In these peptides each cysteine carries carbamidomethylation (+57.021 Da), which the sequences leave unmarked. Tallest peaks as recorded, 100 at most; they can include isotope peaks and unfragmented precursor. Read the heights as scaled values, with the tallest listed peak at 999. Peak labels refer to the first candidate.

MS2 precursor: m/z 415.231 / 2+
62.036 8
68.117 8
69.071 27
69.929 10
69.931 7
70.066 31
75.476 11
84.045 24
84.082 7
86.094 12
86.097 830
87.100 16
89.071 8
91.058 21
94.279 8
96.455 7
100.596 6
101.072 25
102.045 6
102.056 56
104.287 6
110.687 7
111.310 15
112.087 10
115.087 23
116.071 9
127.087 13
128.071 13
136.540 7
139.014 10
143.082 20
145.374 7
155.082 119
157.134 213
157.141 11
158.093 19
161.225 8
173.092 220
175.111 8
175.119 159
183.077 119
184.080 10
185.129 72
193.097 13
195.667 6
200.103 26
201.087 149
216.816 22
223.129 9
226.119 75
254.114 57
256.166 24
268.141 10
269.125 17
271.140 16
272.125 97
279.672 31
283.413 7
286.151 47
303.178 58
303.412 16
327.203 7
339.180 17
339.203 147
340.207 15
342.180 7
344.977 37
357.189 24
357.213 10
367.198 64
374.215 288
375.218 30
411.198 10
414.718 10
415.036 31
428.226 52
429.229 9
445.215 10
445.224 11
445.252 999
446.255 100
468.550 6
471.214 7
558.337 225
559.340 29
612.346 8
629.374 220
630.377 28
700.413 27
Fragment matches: 445.25 [y4], 86.10 [imm L/I], 374.22 [y3], 558.34 [y5], 629.37 [y6], 173.09 [a2], 157.13 [internal AI-CO], 175.12 [y1], 201.09 [b2], 183.08 [b2-H2O], 446.26 [y4 iso1], 272.13 [b3], 185.13 [internal AI], 367.20 [b4-H2O], 303.18 [y2], 254.11 [b3-H2O], 102.06 [a1], 428.23 [y4-NH3], 286.15 [y2-NH3], 279.67 [y5(2+)], 375.22 [y3 iso1], 559.34 [y5 iso1], 630.38 [y6 iso1], 700.41 [y7], 200.10 [internal AQ], 101.07 [imm Q], 357.19 [y3-NH3], 256.17 [internal AAI], 84.05 [imm E-H2O], 115.09 [internal AA-CO], 143.08 [internal AA], 158.09 [y1-NH3], 271.14 [internal AAQ], 87.10 [imm L/I iso1], 112.09 [imm R-NH3], 184.08 [b2-H2O iso1], 223.13 [y4(2+)], 429.23 [y4-NH3 iso1], 612.35 [y6-NH3], 327.20 [internal AAIA]
Best hit: EAAIAAQR
Conf.: near certain, 99%
Modifications: none; Molecular formula: C34H60N12O12; Calculated monoisotopic mass: 828.4454 Da; Matched intensity: 83%; Cleavages seen: 7 of 7; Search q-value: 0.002; Order not fixed by the main ion series: none

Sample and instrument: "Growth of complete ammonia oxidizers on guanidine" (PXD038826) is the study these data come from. Sample source (organism): Candidatus Nitrospira inopinata. The protease used was trypsin. The fragmentation method was HCD, and the measurements were made on Q Exactive HF.